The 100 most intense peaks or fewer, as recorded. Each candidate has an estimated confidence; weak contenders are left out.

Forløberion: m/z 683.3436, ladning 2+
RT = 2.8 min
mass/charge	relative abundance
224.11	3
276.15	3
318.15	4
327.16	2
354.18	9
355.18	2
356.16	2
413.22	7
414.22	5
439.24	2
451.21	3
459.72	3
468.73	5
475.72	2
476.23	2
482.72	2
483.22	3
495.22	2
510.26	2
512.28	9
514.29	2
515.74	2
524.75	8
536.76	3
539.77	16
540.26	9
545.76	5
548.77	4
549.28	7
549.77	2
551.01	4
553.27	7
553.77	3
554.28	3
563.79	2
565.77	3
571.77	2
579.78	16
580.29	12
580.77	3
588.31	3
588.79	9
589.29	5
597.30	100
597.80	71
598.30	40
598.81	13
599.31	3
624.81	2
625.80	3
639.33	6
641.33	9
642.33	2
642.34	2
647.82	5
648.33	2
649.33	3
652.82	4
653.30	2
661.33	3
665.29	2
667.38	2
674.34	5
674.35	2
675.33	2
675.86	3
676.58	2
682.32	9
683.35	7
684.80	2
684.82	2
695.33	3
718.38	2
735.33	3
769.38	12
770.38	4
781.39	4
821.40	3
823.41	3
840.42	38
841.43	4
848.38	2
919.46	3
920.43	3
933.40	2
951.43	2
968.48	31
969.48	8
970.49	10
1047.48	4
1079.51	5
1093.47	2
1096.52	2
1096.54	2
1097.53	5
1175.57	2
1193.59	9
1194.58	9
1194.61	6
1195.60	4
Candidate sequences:
1. ATPQQAQEVHEK (99%)
PTMs: none; Molecular formula: C57H92N18O21; Mass error: +3.1 ppm; Matched intensity: 51%; Bonds covered: 9 of 11; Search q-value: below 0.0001; Source protein: Triosephosphate isomerase (TPI1, P60174); Residues: 177-188; Residues the ladder does not order: H10-K12
Peak assignments: 413.22 y3, 476.23 y8-NH3++, 495.22 internal EVHE, 512.28 y4, 536.76 b10-H2O++, 539.77 y9-H2O++, 540.26 y9-NH3++, 548.77 y9++, 588.31 y10-H2O++, 588.79 y10-NH3++, 589.29 y10-NH3++ M+1, 597.30 b6, 598.30 b6 M+1, 599.31 b6 M+2, 641.33 y5, 642.33 y5 M+1, 647.82 y11++, 674.34 precursor-H2O++, 682.32 internal PQQAQE, 769.38 y6, 770.38 y6 M+1, 823.41 y7-NH3, 840.42 y7, 841.43 y7 M+1, 968.48 y8, 969.48 y8 M+1, 1079.51 y9-NH3, 1096.54 y9, 1175.57 y10-H2O, 1193.59 y10

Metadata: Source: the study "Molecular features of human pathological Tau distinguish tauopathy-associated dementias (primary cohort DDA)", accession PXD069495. Sample origin: Homo sapiens. Sample details: material: cerebral cortex; clinical group: Alzheimer disease; extract: sarkosyl-insoluble fraction. Proteolytic enzyme: trypsin. For these measurements the instrument was timsTOF Pro.